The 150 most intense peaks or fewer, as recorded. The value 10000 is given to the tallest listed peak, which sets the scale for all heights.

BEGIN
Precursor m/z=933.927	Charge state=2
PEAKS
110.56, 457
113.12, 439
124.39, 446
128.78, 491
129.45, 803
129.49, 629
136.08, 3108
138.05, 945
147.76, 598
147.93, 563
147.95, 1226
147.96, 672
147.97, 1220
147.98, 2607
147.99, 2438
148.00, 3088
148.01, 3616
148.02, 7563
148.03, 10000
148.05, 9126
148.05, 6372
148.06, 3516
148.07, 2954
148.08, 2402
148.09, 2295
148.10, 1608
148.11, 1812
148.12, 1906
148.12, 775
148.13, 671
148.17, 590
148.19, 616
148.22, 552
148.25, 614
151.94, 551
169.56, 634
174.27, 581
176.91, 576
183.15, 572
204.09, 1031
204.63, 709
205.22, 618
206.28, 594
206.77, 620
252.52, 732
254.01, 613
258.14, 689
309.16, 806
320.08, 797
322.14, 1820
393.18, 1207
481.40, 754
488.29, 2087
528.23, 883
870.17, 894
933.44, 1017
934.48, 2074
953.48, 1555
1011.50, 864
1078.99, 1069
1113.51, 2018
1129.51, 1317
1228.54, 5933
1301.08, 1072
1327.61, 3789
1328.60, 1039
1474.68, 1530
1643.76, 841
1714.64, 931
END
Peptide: TGYAFVDC[Carbamidomethyl]PDESWALK[Label:13C(6)15N(2)]
Conf.: very likely, 90%
PTMs: carbamidomethylation on C8 and a heavy SILAC label on K16; Molecular formula: C78[13C]6H119N17[15N]2O27S; Explained intensity: 18%; Bonds covered: 6 of 15; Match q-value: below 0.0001; Protein: Insulin-like growth factor 2 mRNA-binding protein 3 (IGF2BP3, O00425); Organism: Homo sapiens; Neutral mass: 1865.839 Da; Residues whose order the peaks leave open: T1-Y3, P9-K16
Annotation: 136.08 (imm Y) | 322.14 (b(3)) | 393.18 (b(4)) | 953.48 (y(8)) | 1113.51 (y(9)) | 1228.54 (y(10)) | 1327.61 (y(11)) | 1474.68 (y(12))

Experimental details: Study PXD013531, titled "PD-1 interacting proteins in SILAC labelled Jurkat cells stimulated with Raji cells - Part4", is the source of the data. Sample from Homo sapiens. Sample details: strain: Jurkat T cells with heavy-labelled Raji B cells; material: PD-1-OST affinity-purified complexes from cell lysate; extract: Strep-Tactin affinity purification. The digesting enzyme was trypsin. MS/MS acquired on Orbitrap Fusion Lumos. Fragment m/z values are singly charged equivalents where a charge could be assigned, and as recorded otherwise.